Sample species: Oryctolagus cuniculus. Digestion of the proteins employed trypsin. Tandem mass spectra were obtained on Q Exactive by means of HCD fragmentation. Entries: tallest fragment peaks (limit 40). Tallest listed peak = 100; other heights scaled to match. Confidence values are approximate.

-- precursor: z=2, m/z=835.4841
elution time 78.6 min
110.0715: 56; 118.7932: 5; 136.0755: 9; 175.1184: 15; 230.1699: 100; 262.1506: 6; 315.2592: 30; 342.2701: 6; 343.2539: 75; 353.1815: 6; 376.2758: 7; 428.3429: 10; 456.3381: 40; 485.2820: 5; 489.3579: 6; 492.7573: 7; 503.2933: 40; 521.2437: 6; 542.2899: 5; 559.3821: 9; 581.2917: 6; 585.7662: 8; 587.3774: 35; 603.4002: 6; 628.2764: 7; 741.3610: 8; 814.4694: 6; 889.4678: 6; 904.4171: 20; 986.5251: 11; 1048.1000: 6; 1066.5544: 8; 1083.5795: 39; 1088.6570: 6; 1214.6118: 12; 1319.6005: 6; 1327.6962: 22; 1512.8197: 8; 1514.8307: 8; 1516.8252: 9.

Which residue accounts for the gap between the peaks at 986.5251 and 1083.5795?
That is a gap of 97.0544, so it matches proline (P) (residue mass 97.0528).

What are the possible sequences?
[TMT6plex]-IIMPPSALDQLSR
Reliability: 99%

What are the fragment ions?
175.1184 y1, 230.1699 tag ion, 262.1506 y2, 315.2592 a1, 343.2539 b1, 353.1815 internal PPSA, 428.3429 a2, 456.3381 b2, 485.2820 y4-18, 503.2933 y4, 542.2899 y10(2+), 559.3821 a3, 581.2917 internal PPSALD, 587.3774 b3, 889.4678 y8, 986.5251 y9, 1066.5544 y10-17, 1083.5795 y10, 1214.6118 y11, 1327.6962 y12

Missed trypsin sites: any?
Missed cleavages: none.

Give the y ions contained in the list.
y1, y2, y4, y8, y9, y10, y11 and y12.

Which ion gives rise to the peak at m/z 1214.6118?
m/z 1214.6118 is due to y11, that is, the last 11 residues (MPPSALDQLSR), charge 1+.